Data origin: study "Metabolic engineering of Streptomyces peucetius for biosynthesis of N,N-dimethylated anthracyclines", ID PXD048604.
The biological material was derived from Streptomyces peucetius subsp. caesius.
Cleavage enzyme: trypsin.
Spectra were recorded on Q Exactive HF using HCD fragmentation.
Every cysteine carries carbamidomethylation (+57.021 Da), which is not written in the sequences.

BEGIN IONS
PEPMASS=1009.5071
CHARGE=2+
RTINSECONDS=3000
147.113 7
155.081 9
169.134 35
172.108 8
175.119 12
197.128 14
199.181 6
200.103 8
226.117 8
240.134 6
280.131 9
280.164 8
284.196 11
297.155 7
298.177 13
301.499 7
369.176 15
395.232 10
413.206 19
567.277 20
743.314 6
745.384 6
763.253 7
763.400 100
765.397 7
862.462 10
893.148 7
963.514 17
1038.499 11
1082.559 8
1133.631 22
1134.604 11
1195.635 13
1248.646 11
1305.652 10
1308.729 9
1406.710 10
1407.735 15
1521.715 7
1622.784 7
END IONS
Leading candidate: QAPVTDTGDGITVPVGDFTK
Confidence: 0.99
PTMs: none
Elemental formula: C88H140N22O32
Explained intensity: 71%
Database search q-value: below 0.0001
Residues whose order the peaks leave open: Q1-A2, G10-I11, P14-V15, G16-D17, F18-T19
Ions assigned: 763.400 -> y7, 169.134 -> int(PV-CO), 1133.631 -> y11, 567.277 -> y5, 413.206 -> int(PVTD), 963.514 -> y9, 369.176 -> int(PVGD), 197.128 -> int(PV), 298.177 -> int(PVT), 1248.646 -> y12, 862.462 -> y8, 1406.710 -> y14, 395.232 -> y3, 1305.652 -> y13, 280.131 -> b3-NH3, 172.108 -> a2, 280.164 -> int(PVT-H2O), 200.103 -> b2, 147.113 -> y1, 1521.715 -> y15, 1622.784 -> y16, 297.155 -> b3, 745.384 -> y7-H2O